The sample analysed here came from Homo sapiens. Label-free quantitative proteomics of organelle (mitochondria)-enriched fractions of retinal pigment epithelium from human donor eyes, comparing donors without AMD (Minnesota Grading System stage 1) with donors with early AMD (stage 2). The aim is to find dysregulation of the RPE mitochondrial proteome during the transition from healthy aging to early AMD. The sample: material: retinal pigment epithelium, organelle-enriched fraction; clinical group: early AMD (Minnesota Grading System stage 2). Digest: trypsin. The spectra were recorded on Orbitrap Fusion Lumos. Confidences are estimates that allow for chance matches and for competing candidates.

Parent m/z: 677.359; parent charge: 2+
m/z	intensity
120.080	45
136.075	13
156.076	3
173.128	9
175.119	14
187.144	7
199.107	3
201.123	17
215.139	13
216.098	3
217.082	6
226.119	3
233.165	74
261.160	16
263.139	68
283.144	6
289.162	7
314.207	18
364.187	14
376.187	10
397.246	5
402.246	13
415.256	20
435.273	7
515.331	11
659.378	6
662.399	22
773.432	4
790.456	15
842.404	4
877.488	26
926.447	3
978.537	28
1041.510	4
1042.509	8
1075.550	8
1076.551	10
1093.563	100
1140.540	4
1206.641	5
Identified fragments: y1 +R at 175.119, y2 +N at 289.162, y3 +L at 402.246, y4 +I at 515.331, y5 +F at 662.399, y6 +Q at 790.456, y7 +S at 877.488, y8 +T at 978.537, y9 +D at 1093.563, y10 +I at 1206.641, b2 +FI at 261.160, b3 +D at 376.187, y6-NH3 at 773.432, y9-H2O at 1075.550, a2 at 233.165, internal SQ at 216.098, internal DT at 217.082, imm(F) at 120.080, y9-H2O isotope at 1076.551
ID: FIDTSQFILNR
Match confidence: almost certain, 99%
Matched intensity: 64% | Cleavages seen: 10 of 10 | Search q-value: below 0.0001 | Protein: Mitochondrial import inner membrane translocase subunit Tim8 A (TIMM8A, O60220) | Residues: 70-80 | Order not fixed by the main ion series: none